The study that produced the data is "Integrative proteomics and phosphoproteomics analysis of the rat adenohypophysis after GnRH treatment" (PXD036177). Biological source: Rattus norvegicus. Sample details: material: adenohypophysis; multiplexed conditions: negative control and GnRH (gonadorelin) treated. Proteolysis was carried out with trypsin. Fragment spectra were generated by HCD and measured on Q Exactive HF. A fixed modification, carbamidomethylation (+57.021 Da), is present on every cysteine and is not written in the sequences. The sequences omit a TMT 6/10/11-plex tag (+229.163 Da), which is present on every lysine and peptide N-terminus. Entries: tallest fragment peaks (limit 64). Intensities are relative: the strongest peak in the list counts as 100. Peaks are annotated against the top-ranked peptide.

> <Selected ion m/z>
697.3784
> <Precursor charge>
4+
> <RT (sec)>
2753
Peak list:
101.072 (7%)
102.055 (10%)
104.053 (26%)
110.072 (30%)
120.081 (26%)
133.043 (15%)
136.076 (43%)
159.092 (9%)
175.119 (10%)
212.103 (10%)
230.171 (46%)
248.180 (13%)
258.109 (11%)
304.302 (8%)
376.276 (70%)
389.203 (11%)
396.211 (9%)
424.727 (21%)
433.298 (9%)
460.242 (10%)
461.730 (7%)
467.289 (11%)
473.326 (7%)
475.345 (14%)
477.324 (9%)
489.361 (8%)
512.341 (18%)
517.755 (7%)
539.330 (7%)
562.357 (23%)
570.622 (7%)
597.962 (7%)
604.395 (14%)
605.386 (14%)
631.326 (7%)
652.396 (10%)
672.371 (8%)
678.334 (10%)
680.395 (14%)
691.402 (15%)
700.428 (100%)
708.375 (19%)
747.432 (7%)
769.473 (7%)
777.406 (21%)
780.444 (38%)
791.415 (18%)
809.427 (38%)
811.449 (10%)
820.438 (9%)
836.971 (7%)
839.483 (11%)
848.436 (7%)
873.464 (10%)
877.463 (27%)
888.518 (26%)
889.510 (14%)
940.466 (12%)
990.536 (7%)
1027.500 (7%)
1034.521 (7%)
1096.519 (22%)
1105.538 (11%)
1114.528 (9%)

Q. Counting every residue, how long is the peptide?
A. The peptide is 18 residues long.

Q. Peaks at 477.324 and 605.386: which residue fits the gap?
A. It works out to 128.062, which fits glutamine (Q) (residue mass 128.059).

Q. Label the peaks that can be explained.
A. 376.276 y1 +K, 477.324 y2 +T, 605.386 y3 +Q, 888.518 y5 +PW, 700.428 y8²⁺ +PGK, 467.289 y8³⁺, 780.444 y9²⁺ +C, 708.375 b4, 809.427 b5 +T, 940.466 b6 +M, 1027.500 b7 +S, 1114.528 b8 +S, 791.415 b5-H2O, 1096.519 b8-H2O, 512.341 internal PGK, 672.371 internal CPGK, 101.072 Q immonium, 102.055 E immonium, 104.053 M immonium, 120.081 F immonium, 133.043 C(cam) immonium, 159.092 W immonium, 230.171 whole tag

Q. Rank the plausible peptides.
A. TFTETMSSLCPGKPWQTK [almost certain]

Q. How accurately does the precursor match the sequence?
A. From the calculated m/z, 697.3761, an error of +3.4 ppm follows.

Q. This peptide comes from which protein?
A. MYG1 exonuclease (Myg1, Q641W2), residues 111 to 128.